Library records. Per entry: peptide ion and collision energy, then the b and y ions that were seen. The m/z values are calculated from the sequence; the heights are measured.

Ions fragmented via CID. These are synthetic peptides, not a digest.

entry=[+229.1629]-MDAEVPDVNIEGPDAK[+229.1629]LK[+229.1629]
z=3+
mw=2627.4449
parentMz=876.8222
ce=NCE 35
          mz      rel_int   Annotation
     361.211            5           b1
     376.276           12           y1
     423.812            2        y3^2+
     459.331           77        y4^2+
     476.238           31           b2
     489.360           11           y2
     516.845            3        y5^2+
     547.275            9           b3
     565.371           19        y6^2+
     593.882           84        y7^2+
     658.403           16        y8^2+
     676.317           60           b4
     714.945           15        y9^2+
     771.966            9       y10^2+
     775.386          100           b5
     821.501           75       y11^2+
     846.618            9           y3
     879.014            1       y12^2+
     917.655           19           y4
     927.540           83       y13^2+
     977.075           10       y14^2+
     987.465           44           b7
    1032.682            8           y5
    1041.596            7       y15^2+
    1070.553           14       b16^2+
    1077.115           39       y16^2+
    1086.534           11           b8
    1127.095           14       b17^2+
    1129.734           19           y6
    1134.628            9       y17^2+
    1186.756           38           y7
    1200.577           22           b9
    1313.661            7          b10
    1315.799           20           y8
    1428.883            5           y9
    1442.703           18          b11
    1499.725            5          b12
    1542.926            4          y10
    1711.805           10          b14
    1854.074            3          y13
$$$$

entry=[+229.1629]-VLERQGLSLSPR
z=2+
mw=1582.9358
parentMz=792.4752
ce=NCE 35
          mz      rel_int   Annotation
     272.172            9           y2
     329.239           23           b1
     359.204           17           y3
     429.246            2        y8^2+
     442.323           20           b2
     456.777            2        b6^2+
     472.288            9           y4
     507.296           58        y9^2+
     513.319           16        b7^2+
     556.835            9        b8^2+
     559.320           12           y5
     571.365          100           b3
     613.377           20        b9^2+
     628.359           22       y11^2+
     656.893           38       b10^2+
     672.404           16           y6
     705.419           56       b11^2+
     727.466           38           b4
     729.425           36           y7
     855.525           11           b5
     857.484           36           y8
     912.546            6           b6
    1013.585           67           y9
    1025.630           11           b7
    1112.662           14           b8
    1142.628            3          y10
    1225.747           22           b9
    1255.712           11          y11
    1312.779           34          b10
    1409.831           38          b11
$$$$

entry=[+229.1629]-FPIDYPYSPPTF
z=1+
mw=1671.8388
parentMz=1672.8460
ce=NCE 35
          mz      rel_int   Annotation
     587.375            5           b3
     702.402           83           b4
     808.388            7           y7
     865.466           46           b5
     962.518            5           b6
     971.451           10           y8
    1125.582           22           b7
    1212.614          100           b8
    1296.615           12          y11
    1309.667            4           b9
    1507.767            7          b11
$$$$

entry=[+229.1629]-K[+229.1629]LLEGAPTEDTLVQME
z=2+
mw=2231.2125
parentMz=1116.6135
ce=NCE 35
          mz      rel_int   Annotation
     407.159            1           y3
     587.428            6           b1
     634.903            3        b8^2+
     699.424            8        b9^2+
     700.512            7           b2
     720.360            1           y6
     756.937           32       b10^2+
     807.461           27       b11^2+
     813.596            7           b3
     864.003           38       b12^2+
     913.537           37       b13^2+
     942.639           20           b4
     964.429            2           y8
     977.567          100       b14^2+
     999.660            8           b5
    1043.087           14       b15^2+
    1070.697           40           b6
    1162.530            5          y10
    1268.798            3           b8
    1290.588            2          y12
    1397.840            5           b9
    1512.867            7          b10
    1613.915            3          b11
    1726.999            6          b12
    1826.068           10          b13
$$$$

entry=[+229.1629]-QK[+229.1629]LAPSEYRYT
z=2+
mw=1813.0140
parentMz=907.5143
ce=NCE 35
          mz      rel_int   Annotation
     358.229            7           b1
     439.230            3           y3
     498.834            2        b5^2+
     542.350            5        b6^2+
     602.293           89           y4
     606.871           19        b7^2+
     688.403           19        b8^2+
     715.487           31           b2
     728.904           18       y10^2+
     731.336            4           y5
     766.453          100        b9^2+
     818.368           10           y6
     828.571           73           b3
     847.985           51       b10^2+
     899.608           49           b4
     915.421           35           y7
     986.458           30           y8
     996.661            2           b5
    1083.693            8           b6
    1099.542           22           y9
    1212.735           93           b7
    1375.799            5           b8
    1456.800           11          y10
$$$$

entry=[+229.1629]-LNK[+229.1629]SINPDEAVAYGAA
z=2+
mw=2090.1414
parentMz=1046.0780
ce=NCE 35
          mz      rel_int   Annotation
     622.320            1           y7
     670.901           29        b8^2+
     735.422           20        b9^2+
     770.940           42       b10^2+
     814.555            2           b3
     820.475           73       b11^2+
     855.993          100       b12^2+
     901.587            2           b4
     937.525           44       b13^2+
     963.442            3          y10
     966.036           47       b14^2+
    1001.554           50       b15^2+
    1014.671            8           b5
    1128.714           14           b6
    1340.794            5           b8
    1469.836            2           b9
    1540.874            2          b10
    1639.942            3          b11
    1710.979            1          b12
$$$$

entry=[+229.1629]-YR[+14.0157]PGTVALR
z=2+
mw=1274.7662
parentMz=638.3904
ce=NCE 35
          mz      rel_int   Annotation
     175.119           14           y1
     229.658            2        y4^2+
     288.203            2           y2
     359.240            2           y3
     393.234            9           b1
     409.740            2        b5^2+
     442.277            3        y8^2+
     458.309            2           y4
     459.274            4        b6^2+
     494.793           20        b7^2+
     551.335           18        b8^2+
     559.356           37           y5
     563.350           23           b2
     616.378          100           y6
     660.403            2           b3
     713.430           62           y7
     717.424            1           b4
     818.472            1           b5
     883.547            1           y8
     917.541            3           b6
     988.578           13           b7
    1101.662           46           b8
$$$$

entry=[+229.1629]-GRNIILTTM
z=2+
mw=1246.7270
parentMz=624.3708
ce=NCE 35
          mz      rel_int   Annotation
     251.106           13           y2
     287.192            2           b1
     335.714           10        b4^2+
     352.154            3           y3
     392.256           27        b5^2+
     443.293            3           b2
     448.798           47        b6^2+
     465.238            2           y4
     499.321           63        b7^2+
     549.845          100        b8^2+
     557.336           14           b3
     578.322            5           y5
     670.420            8           b4
     691.406            1           y6
     783.504           26           b5
     896.588           38           b6
     961.550            1           y8
     997.636           15           b7
    1098.683            3           b8
$$$$

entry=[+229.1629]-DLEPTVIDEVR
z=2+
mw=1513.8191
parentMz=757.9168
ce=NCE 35
          mz      rel_int   Annotation
     274.187           37           y2
     345.197           35           b1
     403.230           39           y3
     458.281           21           b2
     518.257            3           y4
     529.280            1        y9^2+
     587.324          100           b3
     631.341            7           y5
     684.377            2           b4
     730.409            4           y6
     785.424           10           b5
     831.457            2           y7
     884.493           32           b6
     928.510           98           y8
     997.577           17           b7
    1057.552           19           y9
    1112.604           65           b8
    1170.636           29          y10
    1241.646           48           b9
    1340.715           11          b10
$$$$

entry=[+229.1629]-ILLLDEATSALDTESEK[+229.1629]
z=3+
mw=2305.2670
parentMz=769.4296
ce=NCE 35
          mz      rel_int   Annotation
     343.254            6           b1
     376.276          100           y1
     456.338            5           b2
     505.318           45           y2
     525.779            5        y7^2+
     561.298            2        y8^2+
     569.422            7           b3
     592.350           78           y3
     604.814            4        y9^2+
     655.338            4       y10^2+
     682.506           12           b4
     690.856            6       y11^2+
     721.393           27           y4
     755.378           10       y12^2+
     797.533            6           b5
     812.891            2       y13^2+
     822.441           20           y5
     925.975            1       y15^2+
     926.576            6           b6
     937.468           31           y6
     982.517            2       y16^2+
     997.613           11           b7
    1050.552           16           y7
    1098.661           13           b8
    1121.589            2           y8
    1185.693            6           b9
    1208.621            2           y9
    1256.730           11          b10
    1309.668            2          y10
    1369.814           10          b11
    1380.706            7          y11
    1484.841            5          b12
$$$$